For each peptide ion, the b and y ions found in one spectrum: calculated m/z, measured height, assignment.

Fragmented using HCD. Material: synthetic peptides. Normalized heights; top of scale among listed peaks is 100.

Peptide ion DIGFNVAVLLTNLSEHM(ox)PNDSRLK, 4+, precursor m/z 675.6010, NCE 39
147.113 | 14 = y1; 229.118 | 49 = b2; 260.197 | 5 = y2;
286.140 | 20 = b3; 488.748 | 4 = y8^2; 503.330 | 88 = y4;
547.251 | 6 = b5; 618.357 | 5 = y5; 646.320 | 9 = b6;
665.314 | 16 = y11^2; 717.357 | 12 = b7; 721.856 | 8 = y12^2;
732.400 | 4 = y6; 778.878 | 10 = y13^2; 816.425 | 11 = b8;
829.453 | 100 = y7; 885.944 | 16 = y15^2; 942.486 | 19 = y16^2;
976.488 | 17 = y8; 1027.539 | 6 = y18^2; 1113.547 | 10 = y9;
1329.622 | 10 = y11; 1657.796 | 4 = y14

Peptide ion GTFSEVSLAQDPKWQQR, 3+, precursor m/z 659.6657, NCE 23
159.076 | 10 = b2; 175.119 | 3 = y1; 303.178 | 1 = y2;
306.145 | 3 = b3; 393.177 | 6 = b4; 421.735 | 19 = y6^2;
431.236 | 1 = y3; 479.249 | 4 = y7^2; 522.219 | 6 = b5;
543.278 | 4 = y8^2; 578.797 | 24 = y9^2; 617.315 | 3 = y4;
621.288 | 6 = b6; 635.339 | 24 = y10^2; 678.855 | 100 = y11^2;
708.320 | 1 = b7; 728.389 | 94 = y12^2; 792.910 | 50 = y13^2;
821.404 | 2 = b8; 836.426 | 97 = y14^2; 842.463 | 15 = y6;
901.939 | 2 = b16^2; 909.960 | 33 = y15^2; 957.490 | 3 = y7;
1085.549 | 2 = y8; 1135.527 | 2 = b11; 1156.586 | 2 = y9

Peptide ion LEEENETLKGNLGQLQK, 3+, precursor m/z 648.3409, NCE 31
147.113 | 18 = y1; 243.134 | 52 = b2; 275.171 | 12 = y2;
372.177 | 5 = b3; 388.255 | 10 = y3; 493.293 | 8 = y9^2;
573.336 | 15 = y5; 600.359 | 9 = y11^2; 664.880 | 7 = y12^2;
686.420 | 5 = y6; 721.902 | 19 = y13^2; 786.423 | 23 = y14^2;
800.462 | 5 = y7; 850.944 | 100 = y15^2; 857.484 | 37 = y8;
915.466 | 51 = y16^2; 985.579 | 15 = y9; 1199.711 | 5 = y11

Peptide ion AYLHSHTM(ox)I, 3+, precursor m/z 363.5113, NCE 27
132.102 | 61 = y1; 235.108 | 85 = b2; 279.137 | 21 = y2;
355.174 | 62 = b6^2; 371.171 | 50 = y6^2; 380.185 | 22 = y3;
405.698 | 100 = b7^2; 427.713 | 58 = y7^2; 479.216 | 18 = b8^2;
509.245 | 16 = y8^2; 604.276 | 38 = y5; 709.342 | 22 = b6;
741.335 | 54 = y6

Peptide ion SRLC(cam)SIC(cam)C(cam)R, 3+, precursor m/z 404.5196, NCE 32
168.078 | 1 = y2^2; 175.119 | 15 = y1; 244.140 | 13 = b2;
248.094 | 3 = y3^2; 259.131 | 1 = b4^2; 302.647 | 1 = b5^2;
304.636 | 1 = y4^2; 335.150 | 14 = y2; 357.224 | 12 = b3;
495.180 | 100 = y3; 517.255 | 14 = b4; 562.760 | 1 = y8^2;
604.287 | 29 = b5; 608.264 | 10 = y4; 695.296 | 7 = y5;
717.371 | 2 = b6

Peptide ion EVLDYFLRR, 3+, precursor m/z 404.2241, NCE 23
175.119 | 1 = y1; 222.656 | 1 = y3^2; 229.118 | 4 = b2;
296.190 | 4 = y4^2; 377.722 | 27 = y5^2; 435.235 | 79 = y6^2;
491.777 | 100 = y7^2; 541.311 | 3 = y8^2

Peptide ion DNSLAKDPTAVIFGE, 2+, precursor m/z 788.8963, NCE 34
148.060 | 46 = y1; 205.082 | 60 = y2; 230.077 | 27 = b2;
317.109 | 28 = b3; 352.150 | 85 = y3; 421.206 | 2 = b8^2;
430.193 | 15 = b4; 465.234 | 14 = y4; 471.730 | 10 = b9^2;
501.230 | 18 = b5; 507.249 | 38 = b10^2; 556.783 | 13 = b11^2;
629.325 | 12 = b6; 744.352 | 72 = b7; 833.440 | 2 = y8;
841.405 | 2 = b8; 942.453 | 10 = b9; 1013.490 | 88 = b10;
1076.562 | 4 = y10; 1112.558 | 100 = b11; 1147.599 | 4 = y11;
1225.642 | 22 = b12

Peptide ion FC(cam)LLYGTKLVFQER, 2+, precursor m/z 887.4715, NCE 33
175.119 | 18 = y1; 304.162 | 3 = y2; 308.106 | 100 = b2;
421.190 | 92 = b3; 432.220 | 9 = y3; 460.272 | 2 = y7^2;
534.274 | 15 = b4; 539.306 | 3 = y9^2; 579.289 | 24 = y4;
620.838 | 12 = y10^2; 677.380 | 15 = y11^2; 678.357 | 23 = y5;
697.338 | 2 = b5; 733.922 | 15 = y12^2; 791.441 | 30 = y6;
813.937 | 10 = y13^2; 855.407 | 1 = b7; 919.536 | 21 = y7;
1020.584 | 19 = y8; 1077.605 | 99 = y9; 1096.586 | 4 = b9;
1195.654 | 3 = b10; 1240.668 | 93 = y10; 1353.753 | 35 = y11;
1466.837 | 19 = y12

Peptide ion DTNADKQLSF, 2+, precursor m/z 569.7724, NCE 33
166.086 | 100 = y1; 217.082 | 27 = b2; 253.118 | 82 = y2;
323.146 | 1 = b6^2; 331.125 | 16 = b3; 366.202 | 1 = y3;
387.175 | 3 = b7^2; 402.162 | 14 = b4; 443.717 | 1 = b8^2;
461.735 | 1 = y8^2; 487.233 | 2 = b9^2; 494.261 | 2 = y4;
512.259 | 1 = y9^2; 517.189 | 9 = b5; 622.356 | 6 = y5;
645.284 | 6 = b6; 737.383 | 12 = y6; 773.342 | 24 = b7;
808.420 | 8 = y7; 886.427 | 12 = b8; 922.463 | 7 = y8;
973.458 | 4 = b9

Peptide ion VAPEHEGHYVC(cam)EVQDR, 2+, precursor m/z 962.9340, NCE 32
175.119 | 24 = y1; 418.204 | 9 = y3; 517.273 | 15 = y4;
663.310 | 15 = b6; 764.833 | 58 = y12^2; 806.346 | 20 = y6;
877.881 | 100 = y14^2; 905.415 | 22 = y7; 913.400 | 21 = y15^2;
1068.478 | 27 = y8; 1205.537 | 18 = y9; 1262.558 | 48 = y10;
1391.601 | 29 = y11

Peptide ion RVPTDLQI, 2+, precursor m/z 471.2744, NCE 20
132.102 | 32 = y1; 256.177 | 16 = b2; 260.160 | 18 = y2;
285.156 | 4 = b5^2; 341.698 | 59 = b6^2; 353.230 | 1 = b3;
373.245 | 1 = y3; 405.727 | 29 = b7^2; 454.277 | 7 = b4;
569.304 | 100 = b5; 682.388 | 82 = b6; 686.372 | 6 = y6;
810.447 | 73 = b7